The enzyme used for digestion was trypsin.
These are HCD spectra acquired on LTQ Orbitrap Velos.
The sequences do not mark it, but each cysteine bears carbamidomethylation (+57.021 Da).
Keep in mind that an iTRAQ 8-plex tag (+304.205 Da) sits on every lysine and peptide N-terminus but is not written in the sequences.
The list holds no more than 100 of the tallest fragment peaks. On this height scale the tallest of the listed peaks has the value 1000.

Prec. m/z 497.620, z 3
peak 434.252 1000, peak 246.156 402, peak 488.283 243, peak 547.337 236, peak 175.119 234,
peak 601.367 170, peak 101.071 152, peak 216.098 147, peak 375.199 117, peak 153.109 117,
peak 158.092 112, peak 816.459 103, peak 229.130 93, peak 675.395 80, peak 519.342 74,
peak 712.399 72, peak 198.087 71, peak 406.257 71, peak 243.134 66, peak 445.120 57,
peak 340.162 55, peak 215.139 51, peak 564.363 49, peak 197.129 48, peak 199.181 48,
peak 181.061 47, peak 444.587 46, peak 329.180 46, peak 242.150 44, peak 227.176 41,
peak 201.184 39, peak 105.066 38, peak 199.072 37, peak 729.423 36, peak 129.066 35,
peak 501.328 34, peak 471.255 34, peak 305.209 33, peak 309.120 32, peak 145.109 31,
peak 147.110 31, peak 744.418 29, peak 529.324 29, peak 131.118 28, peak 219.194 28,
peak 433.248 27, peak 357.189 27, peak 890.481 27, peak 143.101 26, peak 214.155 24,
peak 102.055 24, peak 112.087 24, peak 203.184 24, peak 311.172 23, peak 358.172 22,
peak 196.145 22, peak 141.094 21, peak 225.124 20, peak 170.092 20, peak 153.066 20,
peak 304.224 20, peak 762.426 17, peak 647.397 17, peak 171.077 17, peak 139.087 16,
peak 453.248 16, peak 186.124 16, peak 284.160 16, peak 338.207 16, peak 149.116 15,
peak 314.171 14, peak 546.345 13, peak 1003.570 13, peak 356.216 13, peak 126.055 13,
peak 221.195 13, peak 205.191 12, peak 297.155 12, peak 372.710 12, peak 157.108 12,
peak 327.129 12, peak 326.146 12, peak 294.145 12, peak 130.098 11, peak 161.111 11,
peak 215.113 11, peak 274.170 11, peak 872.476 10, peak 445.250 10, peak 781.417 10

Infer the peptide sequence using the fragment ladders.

The precursor is at m/z 497.620, its charge is 3+, and its neutral mass is 1489.838 Da.

Take water plus a proton (19.018) as the start and read the y series from the C-terminus:
y1 175.119: +156.101 = R
y2 246.156: +71.037 = A
y3 375.199: +129.043 = E
y4 488.283: +113.084 = L/I
y5 601.367: +113.084 = L/I
y6 729.423: +128.056 = Q
y7 816.459: +87.036 = S
Remainder from the last y ion to MH+: 674.39 = an open gap

b series | from N-terminus | start H+ (1.007):
b1 434.252: +433.245 = E with the terminal +304.21
b2 547.337: +113.085 = L/I
b3 675.395: +128.058 = Q
b4 762.426: +87.031 = S
b5 890.481: +128.055 = Q
b6 1003.570: +113.089 = L/I

It matches ELQSQILEAR, which is 1489.841 Da by calculation. The ladders do not distinguish L from I.

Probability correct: 0.99
Fragment annotation: 101.071 -> imm. Q, 102.055 -> imm. E, 112.087 -> imm. R-NH3, 157.108 -> y1-H2O, 158.092 -> y1-NH3, 175.119 -> y1, 198.087 -> int. QS-H2O, 199.181 -> int. IL-CO, 214.155 -> int. LQ-CO, 215.139 -> int. LE-CO, 216.098 -> int. QS, 225.124 -> int. LE-H2O, 227.176 -> int. IL, 229.130 -> y2-NH3, 242.150 -> int. LQ, 243.134 -> int. LE, 246.156 -> y2, 305.209 -> intact tag, 311.172 -> int. LQS-H2O, 314.171 -> int. LEA, 329.180 -> int. LQS, 356.216 -> y6-H2O^2+, 357.189 -> y3-H2O, 358.172 -> y3-NH3, 375.199 -> y3, 406.257 -> a1, 434.252 -> b1, 471.255 -> y4-NH3, 488.283 -> y4, 519.342 -> a2, 547.337 -> b2, 601.367 -> y5, 647.397 -> a3, 675.395 -> b3, 712.399 -> y6-NH3, 729.423 -> y6, 744.418 -> b4-H2O, 762.426 -> b4, 816.459 -> y7, 872.476 -> b5-H2O, 890.481 -> b5, 1003.570 -> b6